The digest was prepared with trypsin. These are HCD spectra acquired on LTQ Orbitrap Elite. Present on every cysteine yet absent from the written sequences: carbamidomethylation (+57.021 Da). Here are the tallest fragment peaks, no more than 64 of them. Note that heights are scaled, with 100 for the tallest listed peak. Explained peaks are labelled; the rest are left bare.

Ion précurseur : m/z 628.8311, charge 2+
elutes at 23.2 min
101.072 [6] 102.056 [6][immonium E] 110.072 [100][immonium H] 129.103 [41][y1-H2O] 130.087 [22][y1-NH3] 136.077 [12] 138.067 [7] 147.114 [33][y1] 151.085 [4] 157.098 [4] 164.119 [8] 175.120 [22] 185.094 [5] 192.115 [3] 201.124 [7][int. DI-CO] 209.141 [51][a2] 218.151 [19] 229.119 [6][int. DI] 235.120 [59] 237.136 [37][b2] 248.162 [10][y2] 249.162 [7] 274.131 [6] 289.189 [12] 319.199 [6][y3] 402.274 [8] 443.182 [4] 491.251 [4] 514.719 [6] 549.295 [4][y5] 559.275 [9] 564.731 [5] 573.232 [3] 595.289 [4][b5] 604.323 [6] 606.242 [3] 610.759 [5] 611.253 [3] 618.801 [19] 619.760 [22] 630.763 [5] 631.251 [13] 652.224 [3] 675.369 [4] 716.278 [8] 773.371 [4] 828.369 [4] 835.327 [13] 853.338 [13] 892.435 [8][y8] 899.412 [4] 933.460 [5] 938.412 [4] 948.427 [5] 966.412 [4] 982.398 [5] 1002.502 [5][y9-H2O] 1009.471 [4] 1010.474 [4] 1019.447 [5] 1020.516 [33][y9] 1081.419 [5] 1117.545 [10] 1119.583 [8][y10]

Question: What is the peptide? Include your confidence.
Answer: HVKDDITEATK, 0.99
Probable co-eluting peptide: HPSEESADIAAK (2+, m/z 627.80): 218.151 y2; 235.120 b2; 289.189 y3; 402.274 y4; 675.369 y7; 853.338 b8; 933.460 y9; 1117.545 y11